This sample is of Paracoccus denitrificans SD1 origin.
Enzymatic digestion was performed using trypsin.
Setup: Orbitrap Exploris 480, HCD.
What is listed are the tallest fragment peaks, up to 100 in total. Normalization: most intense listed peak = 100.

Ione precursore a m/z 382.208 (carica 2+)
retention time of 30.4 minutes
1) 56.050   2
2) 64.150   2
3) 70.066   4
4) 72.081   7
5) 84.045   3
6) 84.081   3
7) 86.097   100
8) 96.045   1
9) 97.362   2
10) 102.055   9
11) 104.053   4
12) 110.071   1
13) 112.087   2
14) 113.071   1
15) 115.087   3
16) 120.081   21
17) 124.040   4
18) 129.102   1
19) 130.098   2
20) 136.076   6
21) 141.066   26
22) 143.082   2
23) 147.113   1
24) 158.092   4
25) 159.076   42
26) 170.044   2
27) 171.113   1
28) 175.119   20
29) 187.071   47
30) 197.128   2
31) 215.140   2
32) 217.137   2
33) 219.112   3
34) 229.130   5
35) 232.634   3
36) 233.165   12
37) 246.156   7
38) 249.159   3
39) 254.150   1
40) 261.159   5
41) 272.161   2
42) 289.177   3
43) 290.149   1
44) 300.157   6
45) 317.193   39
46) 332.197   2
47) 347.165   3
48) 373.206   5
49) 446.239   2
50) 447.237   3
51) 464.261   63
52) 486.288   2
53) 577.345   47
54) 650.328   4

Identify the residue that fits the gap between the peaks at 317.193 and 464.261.
The gap amounts to 147.068; the matching residue is phenylalanine (F) at residue mass 147.068.

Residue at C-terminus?
Arginine (R)

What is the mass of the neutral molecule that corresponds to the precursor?
762.401 Da, which is the difference m/z − 1.00728 multiplied by 2.

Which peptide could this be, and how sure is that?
{"GELFAAR": "secure, 99%"}

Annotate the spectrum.
- y1, 175.119
- y2, 246.156
- y3, 317.193
- y4, 464.261
- y4^2+, 232.634
- y5, 577.345
- y5^2+, 289.177
- b2, 187.071
- b3, 300.157
- y1-NH3, 158.092
- y2-NH3, 229.130
- y4-NH3, 447.237
- a2, 159.076
- a3, 272.161
- parent-H2O^2+, 373.206
- AA-CO internal, 115.087
- AA internal, 143.082
- FA internal, 219.112
- LF-CO internal, 233.165
- LF internal, 261.159
- FAA internal, 290.149
- LFA internal, 332.197
- immonium E-H2O, 84.045
- immonium L/I, 86.097
- immonium E, 102.055
- immonium R-NH3, 112.087
- immonium F, 120.081

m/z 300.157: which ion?
mz=300.157; ion=b3; description=the first 3 residues (GEL), charge 1+

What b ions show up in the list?
b2 and b3.

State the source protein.
Na+/solute symporter (Pden_4552, A1BAS1), residues 452 to 458.